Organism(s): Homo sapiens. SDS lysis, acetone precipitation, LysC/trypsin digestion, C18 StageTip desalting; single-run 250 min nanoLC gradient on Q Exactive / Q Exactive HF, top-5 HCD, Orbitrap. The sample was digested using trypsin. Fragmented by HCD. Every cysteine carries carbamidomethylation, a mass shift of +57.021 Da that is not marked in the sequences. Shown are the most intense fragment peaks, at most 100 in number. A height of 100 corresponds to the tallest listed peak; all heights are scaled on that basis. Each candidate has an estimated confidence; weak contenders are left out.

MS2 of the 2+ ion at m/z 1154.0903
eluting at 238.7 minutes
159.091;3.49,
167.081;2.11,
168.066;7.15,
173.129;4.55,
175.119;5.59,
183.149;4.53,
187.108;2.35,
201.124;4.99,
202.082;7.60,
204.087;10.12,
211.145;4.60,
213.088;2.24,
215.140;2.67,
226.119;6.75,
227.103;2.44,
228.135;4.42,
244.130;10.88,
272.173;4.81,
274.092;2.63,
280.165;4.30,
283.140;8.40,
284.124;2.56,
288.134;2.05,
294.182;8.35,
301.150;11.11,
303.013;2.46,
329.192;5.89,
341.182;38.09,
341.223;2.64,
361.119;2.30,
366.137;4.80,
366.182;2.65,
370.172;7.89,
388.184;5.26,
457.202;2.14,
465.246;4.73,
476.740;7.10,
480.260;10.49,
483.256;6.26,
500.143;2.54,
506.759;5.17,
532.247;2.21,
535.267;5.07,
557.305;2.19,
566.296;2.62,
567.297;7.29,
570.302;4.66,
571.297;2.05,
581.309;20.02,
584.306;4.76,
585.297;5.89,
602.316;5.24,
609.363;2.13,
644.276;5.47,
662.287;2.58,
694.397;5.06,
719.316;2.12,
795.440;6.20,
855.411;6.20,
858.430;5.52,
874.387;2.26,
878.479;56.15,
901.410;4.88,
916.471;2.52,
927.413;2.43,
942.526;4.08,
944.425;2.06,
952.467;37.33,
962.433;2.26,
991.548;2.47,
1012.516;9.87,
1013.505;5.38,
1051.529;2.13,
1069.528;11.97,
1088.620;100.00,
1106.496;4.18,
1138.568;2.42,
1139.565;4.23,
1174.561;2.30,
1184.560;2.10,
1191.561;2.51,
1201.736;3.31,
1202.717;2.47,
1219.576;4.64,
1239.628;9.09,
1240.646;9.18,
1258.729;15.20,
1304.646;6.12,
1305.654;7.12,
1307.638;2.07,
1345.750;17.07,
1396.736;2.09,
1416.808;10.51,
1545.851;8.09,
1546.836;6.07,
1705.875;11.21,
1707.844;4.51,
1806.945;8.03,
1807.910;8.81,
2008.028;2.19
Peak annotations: {"294.182": "y2", "480.260": "y3", "581.309": "y4", "694.397": "y5", "878.479": "y7", "991.548": "y8", "1088.620": "y9", "1258.729": "y11", "1345.750": "y12", "1416.808": "y13", "1545.851": "y14", "1705.875": "y15", "1806.945": "y16", "202.082": "b2", "301.150": "b3", "388.184": "b4", "602.316": "b6", "962.433": "b9", "1106.496": "b11", "1219.576": "b12", "283.140": "b3-H2O", "284.124": "b3-NH3", "370.172": "b4-H2O", "483.256": "b5-H2O", "584.306": "b6-H2O", "585.297": "b6-NH3", "944.425": "b9-H2O", "173.129": "int(SL-CO)", "183.149": "int(IP-CO)", "187.108": "int(SV)", "201.124": "int(SL)", "211.145": "int(IP)", "215.140": "int(LT)", "288.134": "int(TW)", "361.119": "int(CEA)", "609.363": "int(PLPSIT)", "159.091": "W immonium"}
Shortlist:
  NSVSLTCEASGIPLPSITWFK - 99%
Modifications: only the fixed ones; Elemental formula: C104H163N25O32S; Monoisotopic mass: 2306.1617 Da; Error: +1.9 ppm; Protein match: Hemicentin-1 (HMCN1, Q96RW7); Location: 2402-2422; Protein's organism: Homo sapiens